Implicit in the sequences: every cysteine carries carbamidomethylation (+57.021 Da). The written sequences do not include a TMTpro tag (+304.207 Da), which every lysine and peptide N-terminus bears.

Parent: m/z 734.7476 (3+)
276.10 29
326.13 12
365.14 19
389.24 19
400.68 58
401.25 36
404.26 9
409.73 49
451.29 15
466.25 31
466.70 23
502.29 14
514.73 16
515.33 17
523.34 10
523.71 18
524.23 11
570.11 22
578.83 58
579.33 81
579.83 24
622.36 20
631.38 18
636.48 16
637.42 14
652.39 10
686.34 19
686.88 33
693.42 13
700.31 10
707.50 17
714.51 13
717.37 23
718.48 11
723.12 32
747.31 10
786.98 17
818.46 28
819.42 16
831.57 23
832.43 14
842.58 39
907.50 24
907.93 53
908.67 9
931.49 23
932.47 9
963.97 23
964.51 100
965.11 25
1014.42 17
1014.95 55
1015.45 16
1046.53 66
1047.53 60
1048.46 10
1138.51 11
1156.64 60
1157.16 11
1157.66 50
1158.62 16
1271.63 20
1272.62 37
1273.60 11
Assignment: VAGGGTALDPEVVTELLTR (confidence 99%)
Chemical formula: C90[13C]7H165N23[15N]2O32
Theoretical neutral mass: 2201.2228 Da
Intensity explained: 49%
Backbone bonds with an ion: 12 of 18
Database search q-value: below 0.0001
Protein match: Putative two-component system response regulator (KY5_3156c, A0A291Q9R4)
Taxon: Streptomyces formicae
Precursor neutral mass: 2201.221 Da
Order not fixed by the main ion series: A2-T6, P10-E11, V13-T14
Peak assignments:
276.10 29 y2
326.13 12 ?
365.14 19 ?
389.24 19 y3
400.68 58 ?
401.25 36 ?
404.26 9 b1
409.73 49 b7++
451.29 15 ?
466.25 31 b8++ or y8++
466.70 23 ?
502.29 14 y4
514.73 16 b9-H2O++
515.33 17 ?
523.34 10 ?
523.71 18 b9++
524.23 11 ?
570.11 22 ?
578.83 58 y10++
579.33 81 ?
579.83 24 ?
622.36 20 ?
631.38 18 y5
636.48 16 y11++
637.42 14 ?
652.39 10 ?
686.34 19 b12++
686.88 33 ?
693.42 13 ?
700.31 10 ?
707.50 17 ?
714.51 13 ?
717.37 23 ?
718.48 11 ?
723.12 32 ?
747.31 10 b6
786.98 17 ?
818.46 28 b7
819.42 16 b7 isotope
831.57 23 y7
832.43 14 y7 isotope
842.58 39 ?
907.50 24 ?
907.93 53 b16++
908.67 9 ?
931.49 23 b8
932.47 9 b8 isotope
963.97 23 ?
964.51 100 b17++
965.11 25 ?
1014.42 17 ?
1014.95 55 b18++
1015.45 16 ?
1046.53 66 b9
1047.53 60 ?
1048.46 10 ?
1138.51 11 ?
1156.64 60 y10
1157.16 11 ?
1157.66 50 ?
1158.62 16 ?
1271.63 20 y11
1272.62 37 b11
1273.60 11 b11 isotope

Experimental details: Organism: Streptomyces formicae. The sample: material: whole-cell biomass; medium: SFM agar; time: 5 days growth. Enzyme used for proteolysis: trypsin. The mass spectrometer used was Orbitrap Eclipse, with CID as the fragmentation method. Fragment masses are of low resolution, good to about 0.5 m/z.